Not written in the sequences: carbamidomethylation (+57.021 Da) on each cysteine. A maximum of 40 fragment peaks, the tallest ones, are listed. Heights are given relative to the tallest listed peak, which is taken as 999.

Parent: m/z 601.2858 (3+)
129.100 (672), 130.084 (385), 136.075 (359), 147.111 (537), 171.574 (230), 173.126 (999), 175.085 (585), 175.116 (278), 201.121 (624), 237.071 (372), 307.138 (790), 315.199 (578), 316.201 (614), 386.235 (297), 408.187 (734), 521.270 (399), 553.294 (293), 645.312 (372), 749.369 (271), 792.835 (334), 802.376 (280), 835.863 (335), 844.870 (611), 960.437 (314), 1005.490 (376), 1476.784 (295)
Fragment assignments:
- 129.100: y1-H2O
- 130.084: y1-NH3
- 147.111: y1
- 173.126: a2
- 201.121: b2
- 307.138: y2
- 408.187: y3
- 521.270: y4
- 792.835: y14-NH3++
- 835.863: y15-H2O++
- 844.870: y15++
- 1005.490: y9
Peptide: LSNEESHQEGGILTCK
Assignment confidence: 90%
Modified residues: only the fixed ones | Chemical formula: C73H120N22O29S | Theoretical neutral mass: 1800.8312 Da | Mass error: +2.4 ppm | Share of listed intensity explained: 57% | Order not fixed by the main ion series: N3-H7, Q8-I12

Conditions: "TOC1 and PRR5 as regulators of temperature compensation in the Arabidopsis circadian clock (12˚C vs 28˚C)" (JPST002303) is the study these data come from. Sample origin: Arabidopsis thaliana. Proteins were cut into peptides with trypsin. Instrument: Orbitrap Exploris 480 (fragmentation by HCD).